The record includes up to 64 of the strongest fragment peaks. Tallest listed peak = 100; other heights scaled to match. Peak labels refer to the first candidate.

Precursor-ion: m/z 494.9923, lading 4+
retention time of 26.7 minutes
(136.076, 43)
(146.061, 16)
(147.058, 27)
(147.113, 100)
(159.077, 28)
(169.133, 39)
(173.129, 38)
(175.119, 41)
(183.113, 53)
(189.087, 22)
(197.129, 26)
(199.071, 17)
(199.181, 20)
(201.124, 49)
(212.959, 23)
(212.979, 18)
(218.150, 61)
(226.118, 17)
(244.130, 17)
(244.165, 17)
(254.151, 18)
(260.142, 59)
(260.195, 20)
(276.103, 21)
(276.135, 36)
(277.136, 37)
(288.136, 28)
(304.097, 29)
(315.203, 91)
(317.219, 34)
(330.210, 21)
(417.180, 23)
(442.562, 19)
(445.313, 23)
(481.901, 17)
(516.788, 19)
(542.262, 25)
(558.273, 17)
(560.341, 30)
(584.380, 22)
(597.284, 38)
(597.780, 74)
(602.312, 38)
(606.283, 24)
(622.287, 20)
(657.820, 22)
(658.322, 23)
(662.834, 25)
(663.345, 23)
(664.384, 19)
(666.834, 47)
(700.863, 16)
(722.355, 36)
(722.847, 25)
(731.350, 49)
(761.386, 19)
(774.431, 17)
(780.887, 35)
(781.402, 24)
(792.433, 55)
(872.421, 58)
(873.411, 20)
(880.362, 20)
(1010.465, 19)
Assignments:
147.113	y1
317.219	y3
445.313	y4
560.341	y5
330.210	y6(2+)
774.431	y7
602.312	y11(2+)
666.834	y12(2+)
731.350	y13(2+)
780.887	y14(2+)
288.136	b2
417.180	b3
657.820	y12-H2O(2+)
658.322	y12-NH3(2+)
722.355	y13-H2O(2+)
722.847	y13-NH3(2+)
260.142	a2
Putative peptide: LC(+71.04)EVEEGDKEDVDKAVK
Reliability: almost certain
Other candidates: n/a
Elemental formula: C82H137N21O33S; Calculated mass: 1975.9408 Da; Matched intensity: 30%; Protein: Aldehyde dehydrogenase 1A1 (ALDH1A1, P48644); Protein positions: 49-65; Order not shown by the fragments: L1-C2, G7-E10, A15-V16

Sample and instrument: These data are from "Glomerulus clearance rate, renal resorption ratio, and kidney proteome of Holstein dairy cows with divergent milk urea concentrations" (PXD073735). Species sampled: Bos taurus. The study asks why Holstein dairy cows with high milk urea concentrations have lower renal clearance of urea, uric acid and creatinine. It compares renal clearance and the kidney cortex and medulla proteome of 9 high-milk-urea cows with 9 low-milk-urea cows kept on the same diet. Experimental condition: strain: German Holstein; material: kidney cortex and medulla; medium: total mixed ration, 15% crude protein. Proteins were proteolysed with trypsin. Note that the instrument was Q Exactive HF.